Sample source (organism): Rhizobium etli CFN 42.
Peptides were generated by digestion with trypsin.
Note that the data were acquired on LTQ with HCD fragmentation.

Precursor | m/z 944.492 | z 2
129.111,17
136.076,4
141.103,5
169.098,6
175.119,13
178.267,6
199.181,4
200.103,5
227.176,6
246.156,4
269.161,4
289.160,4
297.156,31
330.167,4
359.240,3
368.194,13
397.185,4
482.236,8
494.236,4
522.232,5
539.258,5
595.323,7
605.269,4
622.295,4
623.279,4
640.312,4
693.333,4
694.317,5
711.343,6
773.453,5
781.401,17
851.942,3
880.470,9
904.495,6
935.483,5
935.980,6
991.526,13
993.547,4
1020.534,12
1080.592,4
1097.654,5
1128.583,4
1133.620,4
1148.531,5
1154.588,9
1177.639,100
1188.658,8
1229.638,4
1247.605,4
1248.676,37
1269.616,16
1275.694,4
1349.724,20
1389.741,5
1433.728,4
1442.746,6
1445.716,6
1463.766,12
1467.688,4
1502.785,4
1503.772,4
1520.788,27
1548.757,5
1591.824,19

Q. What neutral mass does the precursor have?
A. Subtract 1.00728 from the m/z and multiply the result by 2: 1886.969 Da.

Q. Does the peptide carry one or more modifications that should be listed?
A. Modifications to report: none.

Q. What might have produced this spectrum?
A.
#1 PAQAGNTAPSLVWLSGYR, near certain, 99%

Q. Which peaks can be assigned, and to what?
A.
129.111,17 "n/a"
136.076,4 "immonium Y"
141.103,5 "a2"
169.098,6 "b2"
175.119,13 "y1"
178.267,6 "n/a"
199.181,4 "n/a"
200.103,5 "int AQ"
227.176,6 "n/a"
246.156,4 "n/a"
269.161,4 "a3"
289.160,4 "n/a"
297.156,31 "b3"
330.167,4 "n/a"
359.240,3 "n/a"
368.194,13 "b4"
397.185,4 "n/a"
482.236,8 "y4"
494.236,4 "n/a"
522.232,5 "b6-NH3"
539.258,5 "b6"
595.323,7 "y5"
605.269,4 "n/a"
622.295,4 "b7-H2O"
623.279,4 "b7-NH3"
640.312,4 "b7"
693.333,4 "b8-H2O"
694.317,5 "b8-NH3"
711.343,6 "b8"
773.453,5 "n/a"
781.401,17 "y6"
851.942,3 "n/a"
880.470,9 "y7"
904.495,6 "n/a"
935.483,5 "precursor-H2O++"
935.980,6 "precursor-NH3++"
991.526,13 "n/a"
993.547,4 "y8"
1020.534,12 "n/a"
1080.592,4 "y9"
1097.654,5 "n/a"
1128.583,4 "n/a"
1133.620,4 "n/a"
1148.531,5 "n/a"
1154.588,9 "n/a"
1177.639,100 "y10"
1188.658,8 "n/a"
1229.638,4 "n/a"
1247.605,4 "n/a"
1248.676,37 "y11"
1269.616,16 "n/a"
1275.694,4 "n/a"
1349.724,20 "y12"
1389.741,5 "n/a"
1433.728,4 "n/a"
1442.746,6 "n/a"
1445.716,6 "n/a"
1463.766,12 "y13"
1467.688,4 "n/a"
1502.785,4 "y14-H2O"
1503.772,4 "y14-NH3"
1520.788,27 "y14"
1548.757,5 "n/a"
1591.824,19 "y15"

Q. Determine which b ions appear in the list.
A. b2, b3, b4, b6, b7 and b8.

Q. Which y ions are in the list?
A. y1, y4, y5, y6, y7, y8, y9, y10, y11, y12, y13, y14 and y15.